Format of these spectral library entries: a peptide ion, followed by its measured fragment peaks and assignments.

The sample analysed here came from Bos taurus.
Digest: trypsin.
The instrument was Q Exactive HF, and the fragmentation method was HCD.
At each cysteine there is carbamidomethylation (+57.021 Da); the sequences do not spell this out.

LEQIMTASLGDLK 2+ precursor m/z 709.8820
141.102 7
147.112 9 y1
173.128 11
175.118 10
183.113 8
185.240 7
191.557 7
197.128 8
200.139 26
215.139 9 a2
216.268 100
228.133 33
229.118 8
260.197 9 y2
304.096 17
304.137 22
343.161 16
371.193 24 b3
402.234 12
456.246 10
703.391 10 y7
720.384 17
776.732 7
804.446 10 y8
849.427 15
935.482 23 y9
962.494 7
1048.549 11
1075.597 8
Posterior probability: 0.99